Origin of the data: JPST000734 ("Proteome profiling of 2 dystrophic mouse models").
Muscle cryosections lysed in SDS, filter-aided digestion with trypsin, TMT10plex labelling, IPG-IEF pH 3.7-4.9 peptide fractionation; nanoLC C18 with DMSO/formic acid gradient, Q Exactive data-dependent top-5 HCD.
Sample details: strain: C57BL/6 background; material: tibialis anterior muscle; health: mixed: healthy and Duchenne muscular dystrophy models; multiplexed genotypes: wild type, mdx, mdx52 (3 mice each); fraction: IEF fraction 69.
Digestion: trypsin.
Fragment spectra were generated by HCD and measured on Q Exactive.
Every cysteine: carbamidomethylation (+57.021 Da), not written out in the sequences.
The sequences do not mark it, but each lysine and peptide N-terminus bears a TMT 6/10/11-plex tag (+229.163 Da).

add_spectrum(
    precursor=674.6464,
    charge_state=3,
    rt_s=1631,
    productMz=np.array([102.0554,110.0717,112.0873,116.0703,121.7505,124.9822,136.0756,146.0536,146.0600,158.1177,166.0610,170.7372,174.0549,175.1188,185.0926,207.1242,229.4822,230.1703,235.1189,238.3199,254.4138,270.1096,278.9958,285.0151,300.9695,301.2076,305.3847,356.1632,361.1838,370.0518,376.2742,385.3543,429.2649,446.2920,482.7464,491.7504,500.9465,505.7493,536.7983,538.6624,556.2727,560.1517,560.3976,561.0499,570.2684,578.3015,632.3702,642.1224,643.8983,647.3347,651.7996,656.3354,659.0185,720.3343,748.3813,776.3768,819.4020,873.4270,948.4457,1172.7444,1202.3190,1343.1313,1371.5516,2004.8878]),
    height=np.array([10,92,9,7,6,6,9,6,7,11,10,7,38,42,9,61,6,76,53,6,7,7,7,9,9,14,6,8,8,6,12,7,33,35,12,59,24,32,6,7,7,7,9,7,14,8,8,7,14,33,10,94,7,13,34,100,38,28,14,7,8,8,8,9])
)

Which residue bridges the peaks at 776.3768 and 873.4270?
Observed difference: 97.0502. Matching residue: proline (P). Residue mass: 97.0528.

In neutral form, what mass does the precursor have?
First m/z − 1.00728, then × 3: 2020.917 Da.

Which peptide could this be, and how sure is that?
#1 AQW[+31.9898]EPHEYPATM[+15.9949]ER - 0.85

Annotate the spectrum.
y1 +R 175.12, y6 720.33, b1 +A 301.21, b2 +Q 429.26, b3 +W[+31.9898] 647.33, b4 +E 776.38, b5 +P 873.43, b6 2+ +H 505.75, b7 2+ +E 570.27, b8 2+ +Y 651.80, y6-CH4SO 656.34, y7-CH4SO 819.40, y8-CH4SO 948.45, a4 748.38, imm. E 102.06, imm. H 110.07, imm. R-NH3 112.09, imm. Y 136.08, tag ion 230.17

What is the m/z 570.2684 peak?
m/z 570.2684 is due to b7 2+, that is, the first 7 residues (AQWEPHE), charge 2+.